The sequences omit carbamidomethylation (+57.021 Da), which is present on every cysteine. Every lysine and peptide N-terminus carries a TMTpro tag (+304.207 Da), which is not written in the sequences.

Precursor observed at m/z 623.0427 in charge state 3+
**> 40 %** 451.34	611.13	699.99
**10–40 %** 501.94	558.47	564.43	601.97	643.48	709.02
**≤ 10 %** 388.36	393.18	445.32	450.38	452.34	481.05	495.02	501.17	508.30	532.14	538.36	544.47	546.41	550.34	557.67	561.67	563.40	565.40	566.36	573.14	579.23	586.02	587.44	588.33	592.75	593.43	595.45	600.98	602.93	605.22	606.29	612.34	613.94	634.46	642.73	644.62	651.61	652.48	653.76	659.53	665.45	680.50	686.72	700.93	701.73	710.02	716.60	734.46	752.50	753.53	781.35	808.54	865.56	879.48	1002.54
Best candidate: NNIENLISTLK
Probability: 0.99
Calculated mass: 1866.1072 Da
Mass error: -0.5 ppm
Bond coverage: 6 of 10
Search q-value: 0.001
Precursor neutral mass: 1866.106 Da
Annotated peaks: 451.34 (y1); 564.43 (y2); 665.45 (y3); 752.50 (y4); 611.13 (y8++); 501.94 (b6++); 558.47 (b7++); 601.97 (b8++); 652.48 (b9++); 709.02 (b10++); 643.48 (b9-H2O++); 699.99 (b10-H2O++); 452.34 (y1 isotope); 565.40 (y2 isotope); 753.53 (y4 isotope)

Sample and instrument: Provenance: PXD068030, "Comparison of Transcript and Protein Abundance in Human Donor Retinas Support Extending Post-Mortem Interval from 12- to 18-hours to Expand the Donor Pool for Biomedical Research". Sample from Homo sapiens. Experimental condition: material: retina (macular punch inferior to fovea); mixed in multiplex: post-mortem interval 12 h and 18 h, 7 donors; fraction: high pH fraction 32% acetonitrile. The proteins underwent trypsin digestion. The instrument was Orbitrap Eclipse, and the fragmentation method was CID. The fragment scans are low resolution (about ±0.5 m/z).